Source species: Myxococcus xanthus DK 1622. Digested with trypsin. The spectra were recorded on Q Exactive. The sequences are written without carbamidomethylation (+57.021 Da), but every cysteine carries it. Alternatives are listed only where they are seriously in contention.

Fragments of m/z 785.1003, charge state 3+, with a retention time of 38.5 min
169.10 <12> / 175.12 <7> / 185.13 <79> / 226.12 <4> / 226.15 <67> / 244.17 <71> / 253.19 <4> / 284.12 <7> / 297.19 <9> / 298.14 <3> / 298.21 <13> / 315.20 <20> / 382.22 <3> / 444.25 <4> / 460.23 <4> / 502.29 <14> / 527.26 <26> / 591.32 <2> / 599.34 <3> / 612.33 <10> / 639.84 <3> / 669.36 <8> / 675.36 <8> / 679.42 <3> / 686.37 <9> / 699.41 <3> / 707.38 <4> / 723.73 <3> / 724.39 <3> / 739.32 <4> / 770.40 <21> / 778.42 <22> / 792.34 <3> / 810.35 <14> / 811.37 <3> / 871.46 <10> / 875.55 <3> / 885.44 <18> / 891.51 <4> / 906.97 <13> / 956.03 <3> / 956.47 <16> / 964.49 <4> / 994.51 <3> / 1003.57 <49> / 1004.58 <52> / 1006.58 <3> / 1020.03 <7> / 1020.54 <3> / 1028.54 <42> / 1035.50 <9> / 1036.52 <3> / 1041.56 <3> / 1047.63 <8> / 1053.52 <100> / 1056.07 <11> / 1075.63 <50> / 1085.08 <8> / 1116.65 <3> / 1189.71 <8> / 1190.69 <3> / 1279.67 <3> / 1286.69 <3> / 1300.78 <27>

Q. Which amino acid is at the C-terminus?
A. That is lysine (K).

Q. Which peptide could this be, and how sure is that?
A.
1. AIIPQRPVEAPKPADTGPAEAPK - 99%

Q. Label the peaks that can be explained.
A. int(AP) (169.10), b2 (185.13), int(PQ) (226.12), y2-H2O (226.15), y2 (244.17), int(PAD) (284.12), y3-H2O (297.19), int(EAP) (298.14), b3 (298.21), y3 (315.20), int(PQR) (382.22), y4 (444.25), y11²⁺ (527.26), y12²⁺ (591.32), y6 (612.33), y13²⁺ (639.84), y7 (669.36), y14²⁺ (675.36), b6 (679.42), b13²⁺ (699.41), int(PQRPVE) (707.38), y21³⁺ (723.73), y8 (770.40), b8 (875.55), y9 (885.44), y10 (956.47), b9 (1004.58), y20-NH3²⁺ (1020.03), y20²⁺ (1028.54), y11-H2O (1035.50), a10 (1047.63), y11 (1053.52), b10 (1075.63), y21²⁺ (1085.08), b12 (1300.78)